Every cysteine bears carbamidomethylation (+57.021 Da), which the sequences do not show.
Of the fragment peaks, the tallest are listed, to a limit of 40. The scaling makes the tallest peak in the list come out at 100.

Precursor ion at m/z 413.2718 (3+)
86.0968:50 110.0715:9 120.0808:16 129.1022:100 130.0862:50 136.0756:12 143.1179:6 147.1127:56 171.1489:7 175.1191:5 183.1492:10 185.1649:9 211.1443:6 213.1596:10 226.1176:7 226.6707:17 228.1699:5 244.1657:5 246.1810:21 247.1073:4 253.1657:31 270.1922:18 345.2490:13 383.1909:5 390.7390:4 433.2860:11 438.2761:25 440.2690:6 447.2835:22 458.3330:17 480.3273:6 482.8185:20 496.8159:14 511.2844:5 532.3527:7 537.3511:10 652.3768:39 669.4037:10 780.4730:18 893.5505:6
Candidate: LRPLGDKLVVK
Confidence: very high, 99%
Mods: none | Chemical formula: C57H104N16O14 | Monoisotopic mass: 1236.7918 Da | Error: +1.4 ppm | Share of listed intensity explained: 80% | Bonds covered: 8 of 10 | Residues whose order the peaks leave open: L1-R2, P3-L4
Assigned peaks:
86.0968 Imm-L/I
129.1022 y1-18
130.0862 y1-17
147.1127 y1
175.1191 b3-18^2+
183.1492 internal PL-28
185.1649 internal LV-28
211.1443 internal PL
213.1596 internal LV
228.1699 y2-18
246.1810 y2
253.1657 b2-17
270.1922 b2
345.2490 y3
383.1909 internal PLGD
390.7390 b7^2+
438.2761 b8-18^2+
447.2835 b8^2+
458.3330 y4
480.3273 b4
496.8159 b9^2+
511.2844 internal PLGDK
537.3511 b5
652.3768 b6
780.4730 b7
893.5505 b8

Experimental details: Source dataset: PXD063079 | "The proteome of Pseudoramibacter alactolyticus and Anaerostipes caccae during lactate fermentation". The study's record names Anaerostipes caccae and Pseudoramibacter alactolyticus. Digestion enzyme: trypsin. Spectra were recorded on Q Exactive using HCD fragmentation.